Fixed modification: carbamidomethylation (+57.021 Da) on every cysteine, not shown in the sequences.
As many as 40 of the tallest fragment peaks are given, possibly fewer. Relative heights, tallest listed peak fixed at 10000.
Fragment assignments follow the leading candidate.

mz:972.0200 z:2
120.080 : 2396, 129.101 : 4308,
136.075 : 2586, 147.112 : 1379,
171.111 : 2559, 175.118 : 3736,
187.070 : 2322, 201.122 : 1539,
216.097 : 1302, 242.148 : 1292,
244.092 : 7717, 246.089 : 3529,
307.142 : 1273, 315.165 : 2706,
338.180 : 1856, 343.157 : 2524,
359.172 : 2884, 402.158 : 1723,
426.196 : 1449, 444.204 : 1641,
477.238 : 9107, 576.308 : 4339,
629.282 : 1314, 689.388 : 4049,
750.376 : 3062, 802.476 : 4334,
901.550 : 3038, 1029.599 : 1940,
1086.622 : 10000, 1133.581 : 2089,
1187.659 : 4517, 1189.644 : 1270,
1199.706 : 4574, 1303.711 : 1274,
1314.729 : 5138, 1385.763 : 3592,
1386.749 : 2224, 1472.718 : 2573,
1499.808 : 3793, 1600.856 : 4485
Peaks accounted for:
* 171.111 = internal LG
* 175.118 = y1
* 187.070 = b2
* 201.122 = internal VT
* 216.097 = a3
* 244.092 = b3
* 315.165 = a4
* 343.157 = b4
* 402.158 = internal TNAD
* 426.196 = b5-H2O
* 444.204 = b5
* 477.238 = y5
* 576.308 = y6
* 629.282 = b7
* 689.388 = y7
* 802.476 = y8
* 901.550 = y9
* 1029.599 = y10
* 1086.622 = y11
* 1199.706 = y12
* 1314.729 = y13
* 1385.763 = y14
* 1499.808 = y15
* 1600.856 = y16
Candidate: DAGVTNADLGQVLLVGGSTR
Match confidence: 0.90
Modifications: none | Molecular formula: C81H139N25O30 | Calculated monoisotopic mass: 1942.0120 Da | Bond coverage: 15 of 19 | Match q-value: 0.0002

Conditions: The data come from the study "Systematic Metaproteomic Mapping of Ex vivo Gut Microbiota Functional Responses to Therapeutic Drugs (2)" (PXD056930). Conditions of this sample: organism: human gut metagenome; material: feces (ex vivo cultured gut microbiota). Proteins were digested with trypsin. Which instrument and fragmentation? Orbitrap Exploris 480 and HCD.